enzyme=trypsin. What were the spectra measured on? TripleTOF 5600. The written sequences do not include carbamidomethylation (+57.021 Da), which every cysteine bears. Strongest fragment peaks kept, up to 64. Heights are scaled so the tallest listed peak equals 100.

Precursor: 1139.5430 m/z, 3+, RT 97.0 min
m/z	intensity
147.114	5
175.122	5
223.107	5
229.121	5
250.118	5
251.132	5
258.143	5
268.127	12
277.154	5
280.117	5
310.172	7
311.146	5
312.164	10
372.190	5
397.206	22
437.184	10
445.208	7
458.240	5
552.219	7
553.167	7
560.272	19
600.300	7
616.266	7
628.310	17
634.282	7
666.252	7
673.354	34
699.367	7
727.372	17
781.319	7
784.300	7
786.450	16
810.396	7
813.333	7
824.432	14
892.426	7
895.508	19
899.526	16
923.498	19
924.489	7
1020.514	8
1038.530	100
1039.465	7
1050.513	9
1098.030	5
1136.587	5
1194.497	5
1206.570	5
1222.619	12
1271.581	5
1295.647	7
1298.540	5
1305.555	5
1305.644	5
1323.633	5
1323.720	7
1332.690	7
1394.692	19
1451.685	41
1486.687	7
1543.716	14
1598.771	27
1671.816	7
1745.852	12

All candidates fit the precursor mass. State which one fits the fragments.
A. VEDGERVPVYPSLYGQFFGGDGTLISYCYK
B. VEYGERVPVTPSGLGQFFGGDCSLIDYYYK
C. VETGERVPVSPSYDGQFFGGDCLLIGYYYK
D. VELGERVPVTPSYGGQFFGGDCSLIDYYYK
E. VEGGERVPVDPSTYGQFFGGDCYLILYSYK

VEGGERVPVDPSTYGQFFGGDCYLILYSYK, option E.

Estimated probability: 0.99
Explained peaks:
147.114 y1
229.121 b2
258.143 a3
268.127 b3-H2O
310.172 y2
397.206 y3
552.219 int(DCYL)
560.272 y4
628.310 b6
673.354 y5
727.372 b7
786.450 y6
824.432 b8
895.508 a9
899.526 y7
923.498 b9
1020.514 b10-H2O
1038.530 b10
1098.030 y18^2
1222.619 b12
1305.644 b13-H2O
1323.633 b13
1394.692 y11
1451.685 y12
1543.716 b15
1598.771 y13
1671.816 b16
1745.852 y14